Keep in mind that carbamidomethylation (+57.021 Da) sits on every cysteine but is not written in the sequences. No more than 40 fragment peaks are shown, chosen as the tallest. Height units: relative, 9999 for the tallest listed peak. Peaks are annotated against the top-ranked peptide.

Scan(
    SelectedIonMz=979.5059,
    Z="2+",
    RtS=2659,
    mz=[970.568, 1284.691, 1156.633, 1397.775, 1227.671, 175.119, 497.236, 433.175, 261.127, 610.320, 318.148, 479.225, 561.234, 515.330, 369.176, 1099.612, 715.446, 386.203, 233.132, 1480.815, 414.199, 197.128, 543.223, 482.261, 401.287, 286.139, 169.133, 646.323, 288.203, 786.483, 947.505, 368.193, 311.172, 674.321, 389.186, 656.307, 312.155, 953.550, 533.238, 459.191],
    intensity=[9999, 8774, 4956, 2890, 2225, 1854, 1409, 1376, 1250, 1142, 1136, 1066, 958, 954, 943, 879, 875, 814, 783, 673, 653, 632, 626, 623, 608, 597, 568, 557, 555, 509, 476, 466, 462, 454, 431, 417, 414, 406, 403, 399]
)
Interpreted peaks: 175.119 = y1 | 233.132 = int LM(ox)-CO | 261.127 = int LM(ox) | 286.139 = int N(deam)GL | 288.203 = y2 | 318.148 = int GLM(ox) | 386.203 = a5 | 389.186 = int M(ox)IGA | 401.287 = y3 | 414.199 = b5 | 433.175 = int N(deam)GLM(ox) | 497.236 = b6-CH4SO | 515.330 = y4 | 533.238 = a6 | 543.223 = b6-H2O | 561.234 = b6 | 610.320 = b7-CH4SO | 646.323 = a7 | 656.307 = b7-H2O | 674.321 = b7 | 715.446 = y6 | 786.483 = y7 | 947.505 = parent-CH4SO++ | 953.550 = y9-NH3 | 970.568 = y9 | 1099.612 = y10 | 1156.633 = y11 | 1227.671 = y12 | 1284.691 = y13 | 1397.775 = y14 | 1480.815 = y15-CH4SO
Assignment: GAN(deam)GLM(ox)IGAGEPSASINLIR, 95%
Chemical formula: C82H140N24O29S
Theoretical neutral mass: 1956.9939 Da
Matched intensity: 90%
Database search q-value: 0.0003
Protein: TonB-dependent iron-siderophore receptor (VSAL_I0137, B6EP95)
Observed mass: 1956.997 Da
Order not shown by the fragments: G1-L5, P12-S13, S15-I16

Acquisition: Sample origin: Aliivibrio salmonicida LFI1238. Conditions of this sample: strain: LFI1238; medium: minimal medium with 1% beta-chitin as sole carbon source; time: mid-exponential phase. Enzyme: trypsin. Precursors were fragmented using HCD; instrument: Q Exactive.